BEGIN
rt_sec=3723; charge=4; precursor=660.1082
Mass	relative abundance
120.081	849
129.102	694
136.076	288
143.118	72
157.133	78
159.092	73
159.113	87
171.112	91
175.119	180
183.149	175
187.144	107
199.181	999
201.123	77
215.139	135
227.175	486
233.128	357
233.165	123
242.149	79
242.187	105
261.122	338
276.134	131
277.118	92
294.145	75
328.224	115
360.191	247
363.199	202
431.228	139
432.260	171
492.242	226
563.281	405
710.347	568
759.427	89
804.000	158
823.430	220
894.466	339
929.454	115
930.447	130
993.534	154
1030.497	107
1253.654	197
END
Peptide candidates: {"LLTPGFHYDVLKPYVAIFAESTR": "99%"}
Modifications: none
Molecular formula: C126H189N29O33
Mass error: +1.3 ppm
Matched intensity: 74%
Cleavages seen: 11 of 22
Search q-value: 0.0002
Organism: Mus musculus
Order taken from the database: P4-K12, P13-Y14, S21-T22
Assignments: 120.081: immonium F | 136.076: immonium Y | 143.118: int(VA-CO) | 171.112: int(VA) | 175.119: y1+ | 187.144: int(LT-CO) | 199.181: a2+ | 215.139: int(LT) | 227.175: b2+ | 233.128: int(PY-CO) | 242.187: int(LK) | 261.122: int(PY) | 328.224: b3+ | 360.191: int(PYV) | 363.199: y3+ | 431.228: int(PYVA) | 492.242: y4+ | 563.281: y5+ | 710.347: y6+ | 823.430: y7+ | 894.466: y8+ | 993.534: y9+ | 1253.654: y11+

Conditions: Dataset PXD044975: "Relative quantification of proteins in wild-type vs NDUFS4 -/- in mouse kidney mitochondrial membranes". The sample comes from Mus musculus. Recorded for this sample: material: kidney mitochondrial membranes; genotype: wild type; health: healthy; time: age 4-5 weeks. Cleaved with trypsin. Instrument: Q Exactive HF, HCD.